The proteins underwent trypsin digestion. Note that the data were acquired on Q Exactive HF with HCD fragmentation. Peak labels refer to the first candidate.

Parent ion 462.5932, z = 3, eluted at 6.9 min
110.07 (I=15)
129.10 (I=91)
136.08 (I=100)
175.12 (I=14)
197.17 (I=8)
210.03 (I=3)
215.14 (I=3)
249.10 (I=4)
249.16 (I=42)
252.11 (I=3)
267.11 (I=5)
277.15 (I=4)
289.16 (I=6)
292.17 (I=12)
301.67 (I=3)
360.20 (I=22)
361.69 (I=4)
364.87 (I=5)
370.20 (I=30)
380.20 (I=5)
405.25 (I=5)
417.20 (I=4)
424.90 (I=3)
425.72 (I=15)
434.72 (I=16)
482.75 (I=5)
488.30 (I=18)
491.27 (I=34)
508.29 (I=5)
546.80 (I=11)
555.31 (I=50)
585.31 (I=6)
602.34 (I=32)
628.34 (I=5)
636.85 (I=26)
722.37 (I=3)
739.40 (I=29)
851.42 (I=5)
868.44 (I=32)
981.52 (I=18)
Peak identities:
| m/z | ion |
|---|---|
| 175.12 | y1 +R |
| 289.16 | y2 +N |
| 360.20 | y3 +A |
| 488.30 | y4 +K |
| 602.34 | y5 +N |
| 301.67 | y5^2 |
| 739.40 | y6 +H |
| 370.20 | y6^2 |
| 868.44 | y7 +E |
| 434.72 | y7^2 |
| 981.52 | y8 +I |
| 491.27 | y8^2 |
| 555.31 | y9^2 +K |
| 636.85 | y10^2 +Y |
| 424.90 | y10^3 |
| 277.15 | b2 +LY |
| 405.25 | b3 +K |
| 585.31 | y5-17 |
| 722.37 | y6-17 |
| 361.69 | y6-17^2 |
| 851.42 | y7-17 |
| 425.72 | y7-18^2 |
| 482.75 | y8-17^2 |
| 546.80 | y9-17^2 |
| 628.34 | y10-17^2 |
| 249.16 | a2 |
| 249.10 | int(EH-18) |
| 252.11 | int(HN) |
| 267.11 | int(EH) |
| 292.17 | int(YK) |
| 380.20 | int(IEH) |
| 508.29 | int(KIEH) |
| 110.07 | imm. H |
| 136.08 | imm. Y |
Peptide: LYKIEHNKANR (very strong)
Modifications: none
Formula: C61H100N20O17
Mass error: +0.2 ppm
Share of listed intensity explained: 84%
Bond coverage: 10 of 10